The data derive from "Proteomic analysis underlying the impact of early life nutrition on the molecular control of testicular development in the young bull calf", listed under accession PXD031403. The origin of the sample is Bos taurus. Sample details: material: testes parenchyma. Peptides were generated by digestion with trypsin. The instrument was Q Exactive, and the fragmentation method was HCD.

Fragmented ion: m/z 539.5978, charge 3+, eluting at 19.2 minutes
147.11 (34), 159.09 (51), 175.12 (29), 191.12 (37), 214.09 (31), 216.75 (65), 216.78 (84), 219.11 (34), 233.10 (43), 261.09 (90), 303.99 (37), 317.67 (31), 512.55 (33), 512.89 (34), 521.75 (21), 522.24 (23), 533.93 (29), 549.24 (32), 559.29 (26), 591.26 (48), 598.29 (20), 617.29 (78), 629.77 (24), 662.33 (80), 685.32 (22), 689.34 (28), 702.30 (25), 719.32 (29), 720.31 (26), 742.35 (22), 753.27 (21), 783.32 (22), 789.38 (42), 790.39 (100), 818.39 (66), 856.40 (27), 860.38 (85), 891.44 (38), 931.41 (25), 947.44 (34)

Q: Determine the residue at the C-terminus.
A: K, lysine.

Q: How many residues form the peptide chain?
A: Number of residues: 14.

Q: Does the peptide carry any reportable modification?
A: None.

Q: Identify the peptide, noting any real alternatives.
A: NDRYIVNGSHEANK, 99%

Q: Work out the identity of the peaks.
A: y1 147.11, y5 598.29, y6 685.32, y7 742.35, y8 856.40, b4 549.24, b5 662.33, precursor-NH3 3+ 533.93
Probably co-isolated: MEVQGEEEK (2+), giving b2 261.09, y5 591.26, y6 719.32, y7 818.39, y8 947.44